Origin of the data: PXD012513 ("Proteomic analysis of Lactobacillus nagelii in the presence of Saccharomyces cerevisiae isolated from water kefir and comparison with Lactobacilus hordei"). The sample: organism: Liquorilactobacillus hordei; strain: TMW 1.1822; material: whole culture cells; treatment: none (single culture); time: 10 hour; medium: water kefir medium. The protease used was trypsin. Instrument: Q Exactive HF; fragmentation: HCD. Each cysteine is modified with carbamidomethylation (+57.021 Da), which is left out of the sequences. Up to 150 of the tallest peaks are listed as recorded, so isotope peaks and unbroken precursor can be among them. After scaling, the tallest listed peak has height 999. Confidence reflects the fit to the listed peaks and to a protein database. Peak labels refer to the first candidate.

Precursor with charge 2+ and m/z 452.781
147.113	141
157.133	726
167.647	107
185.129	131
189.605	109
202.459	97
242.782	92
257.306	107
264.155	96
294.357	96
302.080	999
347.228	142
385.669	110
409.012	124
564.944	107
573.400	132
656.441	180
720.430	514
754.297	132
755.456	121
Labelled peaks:
y(1) 147.113
a(2) 157.133
b(2) 185.129
y(3) 347.228
y(5) 573.400
y(6) 720.430
Likeliest peptide: ALM(+15.99)LLSLK
Reliability: firm
Explained intensity: 42%
Bond coverage: 4 of 7
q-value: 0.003
From protein: Phosphoglycerate dehydrogenase (BSQ49_04515, A0A3S6QNG4)
Residues: 4-11
Precursor neutral mass: 903.547 Da